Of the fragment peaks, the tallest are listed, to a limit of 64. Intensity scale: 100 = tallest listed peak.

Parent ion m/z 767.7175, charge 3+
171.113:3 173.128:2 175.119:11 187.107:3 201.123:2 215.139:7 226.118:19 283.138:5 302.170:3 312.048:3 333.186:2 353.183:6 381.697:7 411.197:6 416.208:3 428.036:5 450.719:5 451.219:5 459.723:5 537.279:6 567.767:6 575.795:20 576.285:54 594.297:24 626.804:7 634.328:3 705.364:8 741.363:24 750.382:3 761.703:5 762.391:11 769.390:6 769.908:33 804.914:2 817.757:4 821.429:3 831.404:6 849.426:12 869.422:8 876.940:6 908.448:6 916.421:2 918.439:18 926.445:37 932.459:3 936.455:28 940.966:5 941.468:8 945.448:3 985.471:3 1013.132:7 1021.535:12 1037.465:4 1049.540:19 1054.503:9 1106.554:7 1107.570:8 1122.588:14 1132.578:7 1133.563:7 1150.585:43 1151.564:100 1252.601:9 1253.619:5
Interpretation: RGLSYGAGSSLTPQGQFGGFSAR (0.99)
Mods: none
Calculated monoisotopic mass: 2300.1298 Da
Mass error: +0.4 ppm
Matched intensity: 82%
Protein's organism: Caulobacter vibrioides
Precursor neutral mass: 2300.131 Da
Residues the ladder does not order: R1-G6, G19-F20, S21-A22
Peak assignments: 171.113 is internal GL, 173.128 is internal LS-CO, 175.119 is y1, 201.123 is internal LS, 215.139 is internal LT, 226.118 is internal PQ, 283.138 is internal PQG, 302.170 is internal SLT, 333.186 is y3, 353.183 is b7++, 381.697 is b8++, 411.197 is internal PQGQ, 416.208 is b9-H2O++, 459.723 is b10-H2O++, 537.279 is y5, 567.767 is y11-NH3++, 575.795 is b12++, 576.285 is y11++, 594.297 is y6, 626.804 is y12++, 634.328 is b6, 705.364 is b7, 741.363 is y7, 761.703 is parent-H2O+++, 762.391 is b8, 821.429 is a9, 831.404 is b9-H2O, 849.426 is b9, 869.422 is y8, 908.448 is y9-H2O, 918.439 is b10-H2O, 926.445 is y9, 936.455 is b10, 1021.535 is a11, 1037.465 is y10-NH3, 1049.540 is b11, 1054.503 is y10, 1122.588 is a12, 1132.578 is b12-H2O, 1133.563 is b12-NH3, 1150.585 is b12, 1151.564 is y11, 1252.601 is y12

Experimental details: The sample was obtained from Caulobacter vibrioides NA1000. Experimental condition: strain: NA1000; material: cells; genotype: wild type; time: exponential phase; medium: PYE; extract: SCX fraction, IMAC phosphopeptide enrichment. Proteins were digested with trypsin. Fragmentation was carried out by HCD, with Q Exactive as the instrument.